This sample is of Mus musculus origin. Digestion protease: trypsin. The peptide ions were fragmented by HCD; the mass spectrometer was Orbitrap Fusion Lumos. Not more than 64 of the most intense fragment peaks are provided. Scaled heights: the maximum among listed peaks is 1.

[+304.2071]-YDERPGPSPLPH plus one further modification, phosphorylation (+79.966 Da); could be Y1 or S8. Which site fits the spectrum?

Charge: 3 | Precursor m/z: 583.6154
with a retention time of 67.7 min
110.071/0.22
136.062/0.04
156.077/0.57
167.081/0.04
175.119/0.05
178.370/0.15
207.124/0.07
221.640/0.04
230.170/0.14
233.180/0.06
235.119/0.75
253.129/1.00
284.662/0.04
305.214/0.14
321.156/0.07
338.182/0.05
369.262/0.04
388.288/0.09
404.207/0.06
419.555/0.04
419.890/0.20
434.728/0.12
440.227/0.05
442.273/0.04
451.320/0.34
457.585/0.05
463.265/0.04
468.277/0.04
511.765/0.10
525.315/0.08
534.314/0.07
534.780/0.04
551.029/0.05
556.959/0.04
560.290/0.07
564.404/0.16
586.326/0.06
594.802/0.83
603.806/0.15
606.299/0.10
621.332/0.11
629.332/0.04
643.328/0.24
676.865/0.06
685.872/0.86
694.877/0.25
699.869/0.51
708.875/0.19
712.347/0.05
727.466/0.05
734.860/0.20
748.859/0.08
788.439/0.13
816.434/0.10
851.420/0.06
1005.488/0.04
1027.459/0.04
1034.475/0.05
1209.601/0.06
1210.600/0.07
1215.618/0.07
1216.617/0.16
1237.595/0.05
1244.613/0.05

The ions b4++ at 434.728, b6++ at 511.765 and b7++ at 560.290 fit S8 and not Y1. Localized to S8: [+304.2071]-YDERPGPS[+79.9663]PLPH.

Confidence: 99%
Interpreted peaks: y1 (156.077), y2 (253.129), y4 (463.265), b1 (468.277), b3 (712.347), b4++ (434.728), b6++ (511.765), b7++ (560.290), b10++ (748.859), y2-H2O (235.119), y10-H3PO4++ (534.780), b4-NH3 (851.420), b6-NH3 (1005.488), b8-H3PO4++ (594.802), b9-H3PO4++ (643.328), b10-H3PO4++ (699.869), int. ERPG (440.227), H immonium (110.071), tag ion (305.214)